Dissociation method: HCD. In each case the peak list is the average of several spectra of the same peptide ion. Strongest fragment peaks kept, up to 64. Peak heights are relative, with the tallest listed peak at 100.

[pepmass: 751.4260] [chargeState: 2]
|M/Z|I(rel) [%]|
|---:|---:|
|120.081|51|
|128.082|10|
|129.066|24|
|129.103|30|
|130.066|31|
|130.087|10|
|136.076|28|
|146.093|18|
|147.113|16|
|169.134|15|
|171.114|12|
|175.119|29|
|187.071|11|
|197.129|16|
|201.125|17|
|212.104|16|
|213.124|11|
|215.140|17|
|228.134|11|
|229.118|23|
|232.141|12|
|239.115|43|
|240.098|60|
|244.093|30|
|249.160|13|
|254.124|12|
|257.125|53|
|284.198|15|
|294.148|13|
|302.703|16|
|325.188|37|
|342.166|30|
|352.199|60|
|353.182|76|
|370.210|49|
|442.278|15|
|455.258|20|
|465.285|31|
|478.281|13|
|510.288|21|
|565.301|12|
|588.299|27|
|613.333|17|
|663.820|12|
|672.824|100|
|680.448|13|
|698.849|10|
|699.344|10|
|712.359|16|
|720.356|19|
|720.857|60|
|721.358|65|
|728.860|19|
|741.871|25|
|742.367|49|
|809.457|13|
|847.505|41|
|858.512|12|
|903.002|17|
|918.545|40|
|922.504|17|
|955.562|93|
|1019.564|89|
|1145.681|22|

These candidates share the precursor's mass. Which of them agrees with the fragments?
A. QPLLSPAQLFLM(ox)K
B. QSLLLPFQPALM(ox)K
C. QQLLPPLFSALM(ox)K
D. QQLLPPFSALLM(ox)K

Selected: C, QQLLPPLFSALM(ox)K.

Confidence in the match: near certain, 99%
Assigned peaks: y9-CH4SO (955.562); y9 (1019.564); b3-NH3 (353.182); b2-NH3 (240.098); b3-H2O (352.199); b2 (257.125); imm(F) (120.081); b3 (370.210); b2-H2O (239.115); b4-H2O (465.285); y1-H2O (129.103); y9^2+ (510.288); PPLFSA internal (613.333); y8 (922.504); y6 (712.359); y1 (147.113); y2 (294.148); y9-CH4SO^2+ (478.281); y8-CH4SO (858.512); y5 (565.301); y1-NH3 (130.087)